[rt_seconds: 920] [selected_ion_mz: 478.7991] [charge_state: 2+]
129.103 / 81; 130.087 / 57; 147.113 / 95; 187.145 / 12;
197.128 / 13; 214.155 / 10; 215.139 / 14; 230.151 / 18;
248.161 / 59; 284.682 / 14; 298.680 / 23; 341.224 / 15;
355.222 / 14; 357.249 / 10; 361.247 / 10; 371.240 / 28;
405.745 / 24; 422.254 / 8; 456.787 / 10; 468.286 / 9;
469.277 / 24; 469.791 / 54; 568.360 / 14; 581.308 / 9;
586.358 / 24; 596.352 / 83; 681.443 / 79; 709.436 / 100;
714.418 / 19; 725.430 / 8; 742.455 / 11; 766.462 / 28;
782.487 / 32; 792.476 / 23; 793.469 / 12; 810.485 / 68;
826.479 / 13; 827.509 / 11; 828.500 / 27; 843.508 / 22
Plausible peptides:
1) LTRPQLTK, secure
PTMs: none
Theoretical neutral mass: 955.5815 Da
Precursor mass error: +2.3 ppm
Matched intensity: 83%
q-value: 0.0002
Peak labels: 129.103 -> y1-H2O; 130.087 -> y1-NH3; 147.113 -> y1; 187.145 -> a2; 197.128 -> b2-H2O; 215.139 -> b2; 230.151 -> y2-H2O; 248.161 -> y2; 298.680 -> b5++; 355.222 -> b6++; 361.247 -> y3; 371.240 -> b3; 405.745 -> b7++; 422.254 -> y7++; 469.791 -> prec-H2O++; 568.360 -> a5; 586.358 -> y5; 596.352 -> b5; 681.443 -> a6; 709.436 -> b6; 725.430 -> y6-NH3; 742.455 -> y6; 782.487 -> a7; 792.476 -> b7-H2O; 810.485 -> b7; 826.479 -> y7-NH3; 843.508 -> y7

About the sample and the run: Protease for the digest: trypsin. Fragmentation: HCD; instrument: LTQ Orbitrap Elite.